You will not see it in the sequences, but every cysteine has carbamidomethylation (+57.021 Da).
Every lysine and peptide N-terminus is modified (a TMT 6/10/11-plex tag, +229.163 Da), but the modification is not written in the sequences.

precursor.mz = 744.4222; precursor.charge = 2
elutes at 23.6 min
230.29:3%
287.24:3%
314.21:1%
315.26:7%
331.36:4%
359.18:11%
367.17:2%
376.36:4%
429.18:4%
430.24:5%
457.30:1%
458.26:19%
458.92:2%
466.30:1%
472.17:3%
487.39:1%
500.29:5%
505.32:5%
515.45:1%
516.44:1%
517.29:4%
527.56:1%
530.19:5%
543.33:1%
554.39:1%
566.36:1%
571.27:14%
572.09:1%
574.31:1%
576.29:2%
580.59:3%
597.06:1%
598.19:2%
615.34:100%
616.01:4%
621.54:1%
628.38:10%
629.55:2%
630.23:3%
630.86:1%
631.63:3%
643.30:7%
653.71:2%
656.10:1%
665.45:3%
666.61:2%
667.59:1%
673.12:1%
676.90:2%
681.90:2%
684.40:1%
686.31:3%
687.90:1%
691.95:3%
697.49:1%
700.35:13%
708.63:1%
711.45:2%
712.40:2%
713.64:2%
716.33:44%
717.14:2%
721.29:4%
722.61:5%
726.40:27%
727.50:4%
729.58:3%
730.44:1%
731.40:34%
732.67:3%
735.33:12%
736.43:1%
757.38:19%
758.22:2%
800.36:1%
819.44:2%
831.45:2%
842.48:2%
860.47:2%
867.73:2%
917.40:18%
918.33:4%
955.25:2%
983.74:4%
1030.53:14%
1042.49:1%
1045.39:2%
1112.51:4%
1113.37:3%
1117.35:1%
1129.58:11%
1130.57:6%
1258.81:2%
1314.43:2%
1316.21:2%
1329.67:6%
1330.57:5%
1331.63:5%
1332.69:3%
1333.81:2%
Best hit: EVIGEPEEK (confidence 99%)
PTMs: only the fixed ones; Monoisotopic mass: 1486.8285 Da; Precursor error: +0.9 ppm; Bond coverage: 7 of 8; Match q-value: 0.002; Source protein: Calmegin (Clgn, P52194); Neutral mass: 1486.830 Da; Order taken from the database: P6-E7
Assignments:
359.18,b1
376.36,y1
430.24,a2
458.26,b2
505.32,y2
571.27,b3
572.09,b3 iso1
628.38,b4
629.55,b4 iso1
731.40,y4
735.33,precursor-H2O^2+
757.38,b5
758.22,b5 iso1
842.48,y5-H2O
860.47,y5
917.40,y6
918.33,y6 iso1
1030.53,y7
1112.51,b8
1113.37,b8 iso1
1129.58,y8
1130.57,y8 iso1

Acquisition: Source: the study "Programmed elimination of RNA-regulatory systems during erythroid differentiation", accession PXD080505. The study's record names Homo sapiens and Mus musculus. The sample: material: sorted blood reticulocytes; method: TMT multiplexed, SPS-MS3 with FAIMS; fraction: BPRP fraction 05. Proteins were proteolysed with trypsin. The fragments were produced by CID. The fragment scans are low resolution (about ±0.5 m/z).